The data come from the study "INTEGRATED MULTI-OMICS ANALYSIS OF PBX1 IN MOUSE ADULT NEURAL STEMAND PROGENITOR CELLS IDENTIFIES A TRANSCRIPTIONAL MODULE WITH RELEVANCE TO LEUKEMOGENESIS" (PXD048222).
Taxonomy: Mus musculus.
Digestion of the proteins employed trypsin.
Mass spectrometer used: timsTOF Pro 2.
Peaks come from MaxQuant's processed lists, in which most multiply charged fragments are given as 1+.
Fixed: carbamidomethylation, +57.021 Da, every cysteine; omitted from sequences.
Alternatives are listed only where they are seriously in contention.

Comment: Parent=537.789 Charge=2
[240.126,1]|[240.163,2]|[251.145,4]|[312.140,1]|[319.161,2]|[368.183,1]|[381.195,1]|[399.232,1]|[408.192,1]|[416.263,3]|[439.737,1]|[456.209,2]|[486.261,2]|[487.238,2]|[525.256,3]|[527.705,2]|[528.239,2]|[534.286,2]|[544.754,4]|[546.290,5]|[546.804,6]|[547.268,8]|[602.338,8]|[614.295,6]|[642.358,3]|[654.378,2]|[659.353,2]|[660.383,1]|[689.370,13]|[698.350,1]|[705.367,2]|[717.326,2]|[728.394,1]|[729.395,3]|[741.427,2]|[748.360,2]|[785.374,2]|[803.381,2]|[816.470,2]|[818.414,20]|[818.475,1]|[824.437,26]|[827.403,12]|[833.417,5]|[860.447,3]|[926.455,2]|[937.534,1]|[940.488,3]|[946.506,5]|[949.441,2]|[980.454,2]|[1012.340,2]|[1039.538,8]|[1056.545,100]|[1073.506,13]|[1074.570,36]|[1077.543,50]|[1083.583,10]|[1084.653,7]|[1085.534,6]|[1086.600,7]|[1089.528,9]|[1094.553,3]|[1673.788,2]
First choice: QKESWQLR [very likely, 90%]
Mods: none; Molecular formula: C47H75N15O14; Theoretical neutral mass: 1073.5618 Da; Backbone bonds with an ion: 5 of 7; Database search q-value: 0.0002; Source protein: Anaphase-promoting complex subunit 1 (Anapc1, P53995); Taxon: Mus musculus
Fragment assignments:
y3 +QLR 416.263
y4 +W 602.338
y5 +S 689.370
y6 +E 818.414
y7 +K 946.506
y3-NH3 399.232
b4-NH3 456.209
prec 1074.570